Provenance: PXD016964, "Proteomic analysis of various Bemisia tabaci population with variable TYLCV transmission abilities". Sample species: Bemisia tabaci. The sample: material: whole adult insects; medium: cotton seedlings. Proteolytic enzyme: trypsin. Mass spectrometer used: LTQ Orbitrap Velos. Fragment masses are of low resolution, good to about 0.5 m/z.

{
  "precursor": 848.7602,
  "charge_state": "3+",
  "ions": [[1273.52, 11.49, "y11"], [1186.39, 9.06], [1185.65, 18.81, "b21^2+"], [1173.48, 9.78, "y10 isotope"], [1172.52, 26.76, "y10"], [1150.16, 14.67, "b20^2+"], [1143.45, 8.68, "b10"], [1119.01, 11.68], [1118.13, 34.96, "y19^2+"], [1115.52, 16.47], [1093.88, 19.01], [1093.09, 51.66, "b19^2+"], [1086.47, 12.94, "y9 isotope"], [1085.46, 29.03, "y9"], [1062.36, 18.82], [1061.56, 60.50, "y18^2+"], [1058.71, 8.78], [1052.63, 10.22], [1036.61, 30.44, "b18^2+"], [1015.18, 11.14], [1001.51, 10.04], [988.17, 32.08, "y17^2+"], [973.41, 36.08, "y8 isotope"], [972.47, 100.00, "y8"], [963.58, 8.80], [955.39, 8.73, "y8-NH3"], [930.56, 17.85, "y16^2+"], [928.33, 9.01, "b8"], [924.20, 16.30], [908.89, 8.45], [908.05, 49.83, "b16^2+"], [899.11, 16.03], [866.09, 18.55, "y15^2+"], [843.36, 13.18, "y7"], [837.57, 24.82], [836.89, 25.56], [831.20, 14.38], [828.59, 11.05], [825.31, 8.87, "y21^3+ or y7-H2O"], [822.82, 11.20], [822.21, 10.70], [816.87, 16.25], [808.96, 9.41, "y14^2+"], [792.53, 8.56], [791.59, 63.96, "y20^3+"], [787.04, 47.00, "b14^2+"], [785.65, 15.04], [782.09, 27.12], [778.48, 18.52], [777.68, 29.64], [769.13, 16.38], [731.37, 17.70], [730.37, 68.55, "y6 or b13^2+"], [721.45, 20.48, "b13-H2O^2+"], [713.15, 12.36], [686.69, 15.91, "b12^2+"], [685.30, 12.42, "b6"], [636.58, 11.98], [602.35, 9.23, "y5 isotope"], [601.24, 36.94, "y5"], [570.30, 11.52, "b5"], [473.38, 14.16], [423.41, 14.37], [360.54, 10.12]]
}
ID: ATHLFDENSKQTSIEIEQLNAR
Confidence in the match: confident
Mods: none
Calculated monoisotopic mass: 2543.2616 Da
Source protein: Myosin tail domain-containing protein (BEMITA_LOCUS10627, A0A9P0ADE7)
Protein positions: 258-279